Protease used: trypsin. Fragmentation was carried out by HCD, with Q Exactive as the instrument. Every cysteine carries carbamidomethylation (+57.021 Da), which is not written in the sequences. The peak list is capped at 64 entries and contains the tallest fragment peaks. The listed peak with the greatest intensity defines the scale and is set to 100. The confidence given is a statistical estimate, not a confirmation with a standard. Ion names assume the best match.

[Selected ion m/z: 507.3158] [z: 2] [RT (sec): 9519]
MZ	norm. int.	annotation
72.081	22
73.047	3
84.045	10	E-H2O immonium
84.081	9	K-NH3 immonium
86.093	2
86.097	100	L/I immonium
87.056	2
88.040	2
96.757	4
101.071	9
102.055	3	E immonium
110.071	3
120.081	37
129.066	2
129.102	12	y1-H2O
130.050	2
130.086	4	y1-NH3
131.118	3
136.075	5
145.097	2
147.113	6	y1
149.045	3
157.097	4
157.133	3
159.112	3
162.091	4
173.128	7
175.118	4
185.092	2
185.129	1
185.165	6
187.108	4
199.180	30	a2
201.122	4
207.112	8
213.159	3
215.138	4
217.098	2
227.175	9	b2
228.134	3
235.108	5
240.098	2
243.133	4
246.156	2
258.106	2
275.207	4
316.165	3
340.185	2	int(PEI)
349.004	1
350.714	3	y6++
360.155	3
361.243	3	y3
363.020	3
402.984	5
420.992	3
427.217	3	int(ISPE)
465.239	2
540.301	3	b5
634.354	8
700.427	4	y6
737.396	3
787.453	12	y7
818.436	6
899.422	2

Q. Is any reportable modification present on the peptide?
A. No, none to report.

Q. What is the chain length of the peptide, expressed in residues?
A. A total of 9 residues.

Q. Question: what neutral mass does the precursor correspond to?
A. With 1.00728 as the proton mass, (m/z − 1.00728) × 2 = 1012.617 Da.

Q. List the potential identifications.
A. IISPEIITK, 0.98

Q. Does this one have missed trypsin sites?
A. It has none.

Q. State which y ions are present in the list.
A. y1, y3, y6 and y7.

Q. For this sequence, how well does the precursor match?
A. By calculation the m/z is 507.3157, which means an error of +0.2 ppm.